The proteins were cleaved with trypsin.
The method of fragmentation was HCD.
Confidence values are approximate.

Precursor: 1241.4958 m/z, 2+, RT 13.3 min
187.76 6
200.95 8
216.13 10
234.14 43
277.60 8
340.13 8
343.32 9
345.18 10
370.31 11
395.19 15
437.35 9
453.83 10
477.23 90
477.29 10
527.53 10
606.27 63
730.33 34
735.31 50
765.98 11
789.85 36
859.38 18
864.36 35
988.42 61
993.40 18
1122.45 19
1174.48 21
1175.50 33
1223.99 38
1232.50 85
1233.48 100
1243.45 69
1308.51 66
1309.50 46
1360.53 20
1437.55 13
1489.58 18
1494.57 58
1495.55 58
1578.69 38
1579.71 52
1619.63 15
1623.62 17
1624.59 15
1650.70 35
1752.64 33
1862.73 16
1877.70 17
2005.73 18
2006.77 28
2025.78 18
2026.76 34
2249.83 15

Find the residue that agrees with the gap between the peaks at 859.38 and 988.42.
The distance between the peaks is 129.04, which fits the residue mass of glutamate (E), 129.04.

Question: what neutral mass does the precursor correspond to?
The expression (m/z − 1.00728) × 2 evaluates to 2480.977 Da.

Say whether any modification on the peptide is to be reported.
Modifications to report: none.

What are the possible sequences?
KAEQGSEEEGEGEEEEEEGGESK [99%]

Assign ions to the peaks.
- 216.13: y(2)-18
- 234.14: y(2)
- 345.18: y(3)-18
- 477.23: y(5)
- 606.27: y(6)
- 730.33: b(7)
- 735.31: y(7)
- 859.38: b(8)
- 864.36: y(8)
- 988.42: b(9)
- 993.40: y(9)
- 1122.45: y(10)
- 1174.48: b(11)
- 1232.50: prec-18^2+
- 1233.48: y(11)-18
- 1308.51: y(12)
- 1360.53: b(13)
- 1437.55: y(13)
- 1489.58: b(14)
- 1494.57: y(14)
- 1623.62: y(15)
- 1752.64: y(16)
- 2005.73: b(18)
- 2025.78: y(19)
- 2026.76: y(19) M+1

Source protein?
ATP-binding cassette sub-family F member 1 (ABCF1, Q8NE71), residues 223 to 245.

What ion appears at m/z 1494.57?
m/z 1494.57 = y(14); the last 14 residues (GEGEEEEEEGGESK), charge 1+.

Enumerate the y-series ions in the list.
y2, y5, y6, y7, y8, y9, y10, y12, y13, y14, y15, y16 and y19.